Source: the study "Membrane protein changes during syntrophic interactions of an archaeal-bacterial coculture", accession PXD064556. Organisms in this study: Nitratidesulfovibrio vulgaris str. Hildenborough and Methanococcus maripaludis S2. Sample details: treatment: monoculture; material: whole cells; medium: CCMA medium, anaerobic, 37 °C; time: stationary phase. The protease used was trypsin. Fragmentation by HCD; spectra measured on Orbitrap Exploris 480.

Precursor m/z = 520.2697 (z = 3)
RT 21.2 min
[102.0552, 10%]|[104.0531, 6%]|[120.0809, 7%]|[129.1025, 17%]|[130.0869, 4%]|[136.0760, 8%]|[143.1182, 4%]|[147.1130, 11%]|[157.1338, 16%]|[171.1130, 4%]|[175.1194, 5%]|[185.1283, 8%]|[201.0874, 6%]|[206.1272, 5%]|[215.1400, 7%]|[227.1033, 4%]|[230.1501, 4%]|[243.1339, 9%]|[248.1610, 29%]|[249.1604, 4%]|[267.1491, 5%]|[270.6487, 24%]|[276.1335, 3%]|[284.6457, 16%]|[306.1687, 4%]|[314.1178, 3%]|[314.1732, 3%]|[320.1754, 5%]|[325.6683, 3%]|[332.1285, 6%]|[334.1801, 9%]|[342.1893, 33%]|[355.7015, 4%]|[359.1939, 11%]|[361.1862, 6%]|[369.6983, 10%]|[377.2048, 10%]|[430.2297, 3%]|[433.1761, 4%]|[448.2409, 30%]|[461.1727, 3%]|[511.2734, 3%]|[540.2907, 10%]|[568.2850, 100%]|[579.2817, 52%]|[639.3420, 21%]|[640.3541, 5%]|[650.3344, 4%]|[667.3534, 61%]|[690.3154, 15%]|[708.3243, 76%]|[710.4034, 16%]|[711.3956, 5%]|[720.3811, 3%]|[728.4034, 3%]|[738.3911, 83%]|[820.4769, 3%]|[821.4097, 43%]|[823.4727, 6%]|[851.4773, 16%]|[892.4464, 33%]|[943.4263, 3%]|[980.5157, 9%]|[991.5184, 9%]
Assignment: ARNPEVALEMAETK (99%)
Calculated mass: 1557.7821 Da; Error: +3.3 ppm; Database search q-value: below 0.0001; Protein: H(2)/formate:CoB-CoM heterodisulfide,ferredoxin reductase subunit B1 (hdrB1, Q6LY38); Location: 207-220; Precursor neutral mass: 1557.787 Da; Residues whose order the peaks leave open: A1-N3, P4-E5
Matched peaks: y1+ 147.1130; y2+ 248.1610; y3+ 377.2048; y4+ 448.2409; y5+ 579.2817; y6+ 708.3243; y7+ 821.4097; y8+ 892.4464; y9+ 991.5184; b3+ 342.1893; b5+ 568.2850; b5++ 284.6457; b6+ 667.3534; b6++ 334.1801; b7+ 738.3911; b7++ 369.6983; b8+ 851.4773; b9+ 980.5157; y1-H2O+ 129.1025; y1-NH3+ 130.0869; y2-H2O+ 230.1501; y3-H2O+ 359.1939; y4-H2O+ 430.2297; y6-H2O+ 690.3154; b5-NH3++ 276.1335; b6-NH3++ 325.6683; b7-H2O+ 720.3811; b7-NH3++ 361.1862; a5+ 540.2907; internal VA-CO 143.1182; internal AL-CO 157.1338; internal VA 171.1130; internal AL 185.1283; internal AE 201.0874; internal LE-CO 215.1400; internal PE 227.1033; internal LE 243.1339; internal EMA-H2O 314.1178; internal ALE 314.1732; internal EMA 332.1285; internal MAET 433.1761; internal EMAE 461.1727; imm E 102.0552; imm M 104.0531